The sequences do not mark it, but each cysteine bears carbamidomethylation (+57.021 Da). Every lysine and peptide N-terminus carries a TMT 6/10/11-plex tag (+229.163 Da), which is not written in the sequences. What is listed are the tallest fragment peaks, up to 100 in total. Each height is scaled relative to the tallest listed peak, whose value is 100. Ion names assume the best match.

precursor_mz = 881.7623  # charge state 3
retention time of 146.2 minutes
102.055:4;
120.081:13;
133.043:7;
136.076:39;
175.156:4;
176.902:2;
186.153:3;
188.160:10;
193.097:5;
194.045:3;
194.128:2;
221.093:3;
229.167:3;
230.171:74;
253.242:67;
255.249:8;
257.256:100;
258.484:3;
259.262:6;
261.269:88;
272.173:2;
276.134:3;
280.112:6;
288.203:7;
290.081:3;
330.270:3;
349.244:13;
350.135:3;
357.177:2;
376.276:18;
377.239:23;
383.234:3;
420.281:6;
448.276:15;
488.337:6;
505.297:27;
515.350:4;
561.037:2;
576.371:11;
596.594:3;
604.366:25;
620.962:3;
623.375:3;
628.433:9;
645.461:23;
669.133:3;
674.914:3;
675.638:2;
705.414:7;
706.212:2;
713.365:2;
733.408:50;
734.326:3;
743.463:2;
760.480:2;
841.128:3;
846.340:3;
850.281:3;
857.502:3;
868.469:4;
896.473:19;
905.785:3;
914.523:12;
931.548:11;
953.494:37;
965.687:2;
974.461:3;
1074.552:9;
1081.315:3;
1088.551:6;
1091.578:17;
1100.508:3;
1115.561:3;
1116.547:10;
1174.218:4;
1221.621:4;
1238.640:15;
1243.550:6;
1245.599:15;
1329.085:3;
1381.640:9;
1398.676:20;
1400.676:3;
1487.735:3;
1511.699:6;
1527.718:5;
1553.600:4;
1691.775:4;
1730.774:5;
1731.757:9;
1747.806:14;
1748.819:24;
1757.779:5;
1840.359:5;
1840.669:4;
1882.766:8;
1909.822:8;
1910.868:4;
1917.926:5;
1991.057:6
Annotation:
376.276: y1
645.461: y3
760.480: y4
931.548: y6
1091.578: y7
1238.640: y8
1398.676: y9
1527.718: y10
1747.806: y12
1910.868: y13
377.239: b1
448.276: b2
505.297: b3
604.366: b4
733.408: b5
896.473: b6
953.494: b7
1116.547: b8
1245.599: b9
515.350: y2-17
628.433: y3-17
743.463: y4-17
857.502: y5-17
914.523: y6-17
1074.552: y7-17
1221.621: y8-17
1381.640: y9-17
1730.774: y12-17
349.244: a1
420.281: a2
576.371: a4
705.414: a5
193.097: int(YG-28)
221.093: int(YG)
290.081: int(EC)
350.135: int(EYG)
357.177: int(AGVE)
102.055: immonium E
120.081: immonium F
133.043: immonium C(cam)
136.076: immonium Y
230.171: intact tag
1748.819: y12 M+1
Hits:
* FAGVEYGYECFCGNDLRK (very high)
Modified residues: only the fixed ones; Elemental formula: C112[13C]8H177N27[15N]2O34S2; Calculated mass: 2642.2663 Da; Residues whose order the peaks leave open: G13-N14, L16-R17

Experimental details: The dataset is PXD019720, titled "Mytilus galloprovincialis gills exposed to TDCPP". Organism: Mytilus galloprovincialis. Conditions of this sample: run type: fraction series; material: gills; mixed conditions: control, solvent control (acetone) and TDCPP 10 µg/L at 7 and 28 days; extract: high pH reversed-phase peptide fraction; fraction: fraction 6. Digestion: trypsin. Data were collected on LTQ Orbitrap Elite.